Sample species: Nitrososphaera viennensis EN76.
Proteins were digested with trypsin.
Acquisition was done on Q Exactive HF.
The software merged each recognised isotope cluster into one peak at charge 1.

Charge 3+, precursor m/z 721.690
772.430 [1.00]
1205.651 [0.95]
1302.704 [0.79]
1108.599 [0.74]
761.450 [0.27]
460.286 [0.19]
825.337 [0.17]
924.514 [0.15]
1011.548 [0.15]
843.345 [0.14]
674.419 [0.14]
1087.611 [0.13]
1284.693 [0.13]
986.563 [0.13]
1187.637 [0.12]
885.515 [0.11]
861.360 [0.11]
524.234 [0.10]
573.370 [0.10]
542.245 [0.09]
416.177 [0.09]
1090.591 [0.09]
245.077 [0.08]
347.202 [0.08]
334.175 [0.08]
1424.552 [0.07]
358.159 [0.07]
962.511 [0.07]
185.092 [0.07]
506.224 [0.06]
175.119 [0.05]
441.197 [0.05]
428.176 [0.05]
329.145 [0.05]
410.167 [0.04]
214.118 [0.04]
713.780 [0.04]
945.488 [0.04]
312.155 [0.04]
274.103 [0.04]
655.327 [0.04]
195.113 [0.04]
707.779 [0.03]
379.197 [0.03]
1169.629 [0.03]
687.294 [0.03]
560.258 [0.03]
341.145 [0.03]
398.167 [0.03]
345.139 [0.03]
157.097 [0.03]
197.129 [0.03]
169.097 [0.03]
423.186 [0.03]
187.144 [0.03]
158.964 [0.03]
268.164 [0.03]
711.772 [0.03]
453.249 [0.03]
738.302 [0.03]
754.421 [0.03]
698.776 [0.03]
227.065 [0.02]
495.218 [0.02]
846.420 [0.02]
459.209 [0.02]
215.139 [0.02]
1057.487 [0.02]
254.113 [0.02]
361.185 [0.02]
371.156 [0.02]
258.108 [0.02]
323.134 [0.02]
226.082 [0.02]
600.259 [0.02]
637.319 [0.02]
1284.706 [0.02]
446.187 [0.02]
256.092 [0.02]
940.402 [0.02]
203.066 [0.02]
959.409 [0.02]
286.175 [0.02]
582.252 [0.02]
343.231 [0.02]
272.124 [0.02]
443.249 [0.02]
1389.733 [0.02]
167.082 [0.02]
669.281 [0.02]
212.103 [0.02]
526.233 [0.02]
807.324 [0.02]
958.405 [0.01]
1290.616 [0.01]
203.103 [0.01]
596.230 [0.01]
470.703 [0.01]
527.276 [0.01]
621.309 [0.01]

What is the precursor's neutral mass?
Subtract 1.00728 from the m/z and multiply the result by 3: 2162.048 Da.

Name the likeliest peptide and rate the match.
AAADSPSSSSPPPSYSTILATR
Estimated probability: 99%

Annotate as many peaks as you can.
  157.097 internal-SP-CO
  167.082 internal-SP-H2O
  175.119 y1
  185.092 internal-SP
  187.144 internal-TI-CO
  195.113 internal-PP
  197.129 internal-TI-H2O
  203.066 internal-DS
  214.118 b3
  215.139 internal-TI
  254.113 internal-SPS-H2O
  256.092 internal-ADS-H2O
  258.108 internal-AAD
  268.164 internal-LAT-H2O
  272.124 internal-SPS
  274.103 internal-ADS
  286.175 internal-LAT
  329.145 b4
  345.139 internal-AADS
  347.202 y3
  371.156 internal-ADSP
  379.197 internal-SPPP
  398.167 b5-H2O
  416.177 b5
  446.187 internal-PSSSS
  460.286 y4
  495.218 b6-H2O
  573.370 y5
  582.252 b7-H2O
  600.259 b7
  669.281 b8-H2O
  674.419 y6
  687.294 b8
  761.450 y7
  843.345 b10-H2O
  861.360 b10
  924.514 y8
  940.402 b11-H2O
  958.405 b11
  1011.548 y9
  1090.591 y10-H2O
  1108.599 y10
  1187.637 y11-H2O
  1205.651 y11
  1284.693 y12-H2O
  1302.704 y12
  1389.733 y13